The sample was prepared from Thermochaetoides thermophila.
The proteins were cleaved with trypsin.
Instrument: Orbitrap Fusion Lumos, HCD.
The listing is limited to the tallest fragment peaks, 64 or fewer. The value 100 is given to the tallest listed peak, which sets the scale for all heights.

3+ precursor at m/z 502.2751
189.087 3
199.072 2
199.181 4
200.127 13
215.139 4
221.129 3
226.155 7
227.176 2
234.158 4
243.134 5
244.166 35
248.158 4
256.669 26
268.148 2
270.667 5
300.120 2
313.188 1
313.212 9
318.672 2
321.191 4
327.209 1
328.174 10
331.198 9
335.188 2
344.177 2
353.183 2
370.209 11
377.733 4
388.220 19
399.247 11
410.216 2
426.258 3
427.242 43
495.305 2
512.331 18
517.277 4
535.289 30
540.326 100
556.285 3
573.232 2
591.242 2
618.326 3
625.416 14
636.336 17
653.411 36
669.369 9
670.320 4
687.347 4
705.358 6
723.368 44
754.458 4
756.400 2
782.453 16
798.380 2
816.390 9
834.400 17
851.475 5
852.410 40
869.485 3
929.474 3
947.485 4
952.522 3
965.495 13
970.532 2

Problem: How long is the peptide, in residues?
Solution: Number of residues: 14.

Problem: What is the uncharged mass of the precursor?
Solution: 1503.803 Da, obtained as 3 × (m/z − 1.00728).

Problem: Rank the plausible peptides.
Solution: GRNVLIESTFGSPK
P(correct): 0.99

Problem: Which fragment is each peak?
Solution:
m/z 244.166: y2
m/z 331.198: y3
m/z 388.220: y4
m/z 535.289: y5
m/z 268.148: y5^2
m/z 636.336: y6
m/z 318.672: y6^2
m/z 723.368: y7
m/z 852.410: y8
m/z 965.495: y9
m/z 328.174: b3
m/z 427.242: b4
m/z 540.326: b5
m/z 270.667: b5^2
m/z 653.411: b6
m/z 327.209: b6^2
m/z 782.453: b7
m/z 869.485: b8
m/z 970.532: b9
m/z 226.155: y2-H2O
m/z 313.188: y3-H2O
m/z 370.209: y4-H2O
m/z 517.277: y5-H2O
m/z 618.326: y6-H2O
m/z 705.358: y7-H2O
m/z 353.183: y7-H2O^2
m/z 834.400: y8-H2O
m/z 947.485: y9-H2O
m/z 410.216: b4-NH3
m/z 851.475: b8-H2O
m/z 952.522: b9-H2O
m/z 399.247: a4
m/z 512.331: a5
m/z 625.416: a6
m/z 754.458: a7
m/z 189.087: internal ST
m/z 199.181: internal LI-CO
m/z 215.139: internal IE-CO
m/z 227.176: internal LI
m/z 243.134: internal IE

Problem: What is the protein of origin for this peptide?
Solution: Mitochondrial heat shock protein 60-like protein (CTHT_0006080, G0RYB3, Chaetomium thermophilum), residues 61 to 74.

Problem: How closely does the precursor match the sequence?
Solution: The mass error is -0.7 ppm, as the calculated m/z is 502.2755.

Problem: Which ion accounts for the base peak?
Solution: mz=540.326; ion=b5; description=the first 5 residues (GRNVL), charge 1+